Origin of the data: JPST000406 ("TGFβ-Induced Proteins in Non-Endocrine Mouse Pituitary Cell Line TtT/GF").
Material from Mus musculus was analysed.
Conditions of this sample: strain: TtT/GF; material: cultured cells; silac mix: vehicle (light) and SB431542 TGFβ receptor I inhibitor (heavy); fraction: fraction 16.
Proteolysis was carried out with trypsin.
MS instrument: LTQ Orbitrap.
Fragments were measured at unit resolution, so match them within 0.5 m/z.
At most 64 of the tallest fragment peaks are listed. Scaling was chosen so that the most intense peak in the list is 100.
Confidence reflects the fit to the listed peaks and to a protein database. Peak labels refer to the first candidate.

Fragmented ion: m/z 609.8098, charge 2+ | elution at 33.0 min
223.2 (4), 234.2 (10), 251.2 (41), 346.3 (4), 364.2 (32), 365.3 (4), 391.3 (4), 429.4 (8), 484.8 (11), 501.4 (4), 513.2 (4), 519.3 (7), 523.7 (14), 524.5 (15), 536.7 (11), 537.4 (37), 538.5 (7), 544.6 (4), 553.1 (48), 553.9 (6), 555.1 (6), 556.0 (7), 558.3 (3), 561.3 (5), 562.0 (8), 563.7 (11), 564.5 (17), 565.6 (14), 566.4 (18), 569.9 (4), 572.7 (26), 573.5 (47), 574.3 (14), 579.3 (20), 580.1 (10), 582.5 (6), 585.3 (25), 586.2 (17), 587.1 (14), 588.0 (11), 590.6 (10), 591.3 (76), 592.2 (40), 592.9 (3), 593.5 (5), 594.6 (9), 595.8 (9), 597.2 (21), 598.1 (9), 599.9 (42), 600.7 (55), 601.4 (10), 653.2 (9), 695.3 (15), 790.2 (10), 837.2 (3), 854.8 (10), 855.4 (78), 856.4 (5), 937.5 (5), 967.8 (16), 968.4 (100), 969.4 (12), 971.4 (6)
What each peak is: 429.4: y3 +FTR[+6.0201] | 566.4: y4 +H | 695.3: y5 +E | 855.4: y6 +C[+57.0215] | 968.4: y7 +I | 484.8: y7^2+ | 553.1: y8^2+ +H | 251.2: b2 +LH | 364.2: b3 +I | 653.2: b5 +C[+57.0215]E | 937.5: b7 +HF | 346.3: b3-H2O | 223.2: a2 | 600.7: precursor-H2O^2+ | 365.3: b3 M+1 | 856.4: y6 M+1 | 969.4: y7 M+1
Top hit: LHIC[+57.0215]EHFTR[+6.0201]
Chance of being right: 99%
Mods: carbamidomethylation on C4 and a heavy SILAC label on R9 | Formula: C47[13C]6H81N17O14S | Calculated monoisotopic mass: 1217.6071 Da | Backbone bonds with an ion: 7 of 8 | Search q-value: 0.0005 | Protein's organism: Mus musculus | Residues the ladder does not order: T8-R9